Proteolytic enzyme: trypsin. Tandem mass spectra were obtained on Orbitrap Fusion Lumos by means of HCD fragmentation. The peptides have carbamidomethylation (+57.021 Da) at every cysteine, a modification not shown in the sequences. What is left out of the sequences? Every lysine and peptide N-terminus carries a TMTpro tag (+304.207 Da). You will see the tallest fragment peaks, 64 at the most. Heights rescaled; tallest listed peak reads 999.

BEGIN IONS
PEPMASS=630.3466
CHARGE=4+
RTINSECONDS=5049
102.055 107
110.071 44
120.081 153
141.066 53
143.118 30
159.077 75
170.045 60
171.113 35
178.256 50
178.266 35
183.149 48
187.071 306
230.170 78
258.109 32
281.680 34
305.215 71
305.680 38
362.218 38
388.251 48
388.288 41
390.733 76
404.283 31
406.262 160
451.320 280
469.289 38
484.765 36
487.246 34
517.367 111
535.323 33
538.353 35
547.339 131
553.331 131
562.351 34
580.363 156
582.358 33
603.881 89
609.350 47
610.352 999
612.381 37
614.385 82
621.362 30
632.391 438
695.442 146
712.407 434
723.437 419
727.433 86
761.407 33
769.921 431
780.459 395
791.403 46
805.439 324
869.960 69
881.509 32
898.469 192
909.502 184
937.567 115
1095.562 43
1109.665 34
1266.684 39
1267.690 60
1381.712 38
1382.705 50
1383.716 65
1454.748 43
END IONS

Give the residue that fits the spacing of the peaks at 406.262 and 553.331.
Gap of 147.069 observed, consistent with residue mass 147.068 for phenylalanine (F).

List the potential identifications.
TFGLGEADCGLRPLFEK (secure)

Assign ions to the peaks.
imm. E	102.055
imm. F	120.081
GL-CO internal	143.118
GE-CO internal	159.077
GL internal	171.113
GE internal	187.071
GEA internal	258.109
y2-H2O++	281.680
cleaved tag	305.215
b1+	406.262
y1+	451.320
y5++	469.289
CGLR internal	487.246
b2-H2O+	535.323
y6++	547.339
b2+	553.331
y2-H2O+	562.351
y2+	580.363
a3+	582.358
y7++	603.881
b3+	610.352
y8++	632.391
a4+	695.442
y9++	712.407
b4+	723.437
y3+	727.433
y10-NH3++	761.407
y10++	769.921
b5+	780.459
b12++	791.403
y11++	805.439
y12++	869.960
a6+	881.509
y13++	898.469
b6+	909.502
y5+	937.567
b8+	1095.562

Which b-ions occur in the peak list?
b1, b2, b3, b4, b5, b6, b8 and b12.

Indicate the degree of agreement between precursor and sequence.
Computed m/z 630.3459, giving +1.0 ppm error.